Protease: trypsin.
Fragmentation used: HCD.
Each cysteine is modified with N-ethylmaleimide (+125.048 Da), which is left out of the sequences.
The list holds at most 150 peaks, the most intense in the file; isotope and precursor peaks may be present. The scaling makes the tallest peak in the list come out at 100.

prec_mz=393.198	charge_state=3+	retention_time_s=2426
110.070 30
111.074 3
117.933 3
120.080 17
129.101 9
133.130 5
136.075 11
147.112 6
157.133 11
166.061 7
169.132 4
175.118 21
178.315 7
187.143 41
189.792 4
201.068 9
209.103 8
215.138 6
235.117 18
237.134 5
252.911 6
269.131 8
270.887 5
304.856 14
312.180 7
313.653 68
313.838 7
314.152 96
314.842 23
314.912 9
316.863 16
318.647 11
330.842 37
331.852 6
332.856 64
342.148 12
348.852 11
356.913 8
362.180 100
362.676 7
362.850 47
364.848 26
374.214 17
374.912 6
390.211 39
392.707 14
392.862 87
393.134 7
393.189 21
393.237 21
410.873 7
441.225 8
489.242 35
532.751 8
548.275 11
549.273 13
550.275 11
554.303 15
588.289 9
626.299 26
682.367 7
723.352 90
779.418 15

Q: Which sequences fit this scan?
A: LCIPHDQAR
Estimated confidence: 99%

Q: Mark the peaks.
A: y1 at 175.12 | y3 at 374.21 | y4 at 489.24 | y5 at 626.30 | y5++ at 313.65 | y6 at 723.35 | y6++ at 362.18 | y8++ at 532.75 | b2 at 342.15 | a2 at 314.15 | internal PH at 235.12 | H immonium at 110.07 | H immonium 13C at 111.07